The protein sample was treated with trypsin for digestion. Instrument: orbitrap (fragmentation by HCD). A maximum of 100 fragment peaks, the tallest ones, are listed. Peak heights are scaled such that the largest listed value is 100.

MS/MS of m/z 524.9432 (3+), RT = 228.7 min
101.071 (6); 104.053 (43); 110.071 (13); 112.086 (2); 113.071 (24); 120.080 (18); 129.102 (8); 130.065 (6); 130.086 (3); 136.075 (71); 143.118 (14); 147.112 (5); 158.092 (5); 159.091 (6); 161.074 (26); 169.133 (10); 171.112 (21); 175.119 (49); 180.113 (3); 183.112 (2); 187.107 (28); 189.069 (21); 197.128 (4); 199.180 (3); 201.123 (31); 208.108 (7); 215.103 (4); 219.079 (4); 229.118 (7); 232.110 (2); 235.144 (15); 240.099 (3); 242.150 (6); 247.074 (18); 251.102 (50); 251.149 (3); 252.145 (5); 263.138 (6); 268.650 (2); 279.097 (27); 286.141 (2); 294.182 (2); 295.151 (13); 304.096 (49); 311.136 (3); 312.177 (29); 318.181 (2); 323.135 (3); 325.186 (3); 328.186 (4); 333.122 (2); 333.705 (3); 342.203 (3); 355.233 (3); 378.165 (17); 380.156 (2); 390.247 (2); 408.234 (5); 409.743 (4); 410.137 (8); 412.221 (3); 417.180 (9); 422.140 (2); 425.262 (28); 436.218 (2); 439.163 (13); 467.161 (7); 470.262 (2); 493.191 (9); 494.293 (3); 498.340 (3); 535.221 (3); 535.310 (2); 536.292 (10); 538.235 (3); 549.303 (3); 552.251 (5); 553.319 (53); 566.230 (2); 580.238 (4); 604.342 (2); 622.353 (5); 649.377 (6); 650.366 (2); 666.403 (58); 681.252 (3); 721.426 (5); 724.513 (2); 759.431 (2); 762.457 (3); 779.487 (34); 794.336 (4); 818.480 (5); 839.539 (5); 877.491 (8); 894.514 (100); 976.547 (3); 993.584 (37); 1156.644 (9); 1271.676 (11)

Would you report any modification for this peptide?
No, none to report.

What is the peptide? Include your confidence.
LGMDYVDILQIHR
How sure: very high
Competing matches: none close

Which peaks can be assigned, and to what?
175.119 y1; 312.177 y2; 425.262 y3; 553.319 y4; 666.403 y5; 333.705 y5²⁺; 779.487 y6; 390.247 y6²⁺; 894.514 y7; 993.584 y8; 1156.644 y9; 1271.676 y10; 171.112 b2; 417.180 b4; 580.238 b5; 794.336 b7; 158.092 y1-NH3; 295.151 y2-NH3; 408.234 y3-NH3; 535.310 y4-H2O; 536.292 y4-NH3; 268.650 y4-NH3²⁺; 649.377 y5-NH3; 762.457 y6-NH3; 877.491 y7-NH3; 976.547 y8-NH3; 143.118 a2; 552.251 a5; 161.074 internal GM-CO; 187.107 internal VD-CO; 189.069 internal GM; 201.123 internal DI-CO; 215.103 internal VD; 219.079 internal MD-CO; 229.118 internal DI; 235.144 internal YV-CO; 242.150 internal LQ; 247.074 internal MD; 251.102 internal DY-CO; 251.149 internal IH; 263.138 internal YV; 279.097 internal DY; 304.096 internal GMD; 328.186 internal VDI; 342.203 internal DIL; 355.233 internal ILQ; 378.165 internal DYV; 410.137 internal MDY; 467.161 internal GMDY; 470.262 internal DILQ; 493.191 internal DYVD; 101.071 immonium Q; 104.053 immonium M; 110.071 immonium H; 112.086 immonium R-NH3; 136.075 immonium Y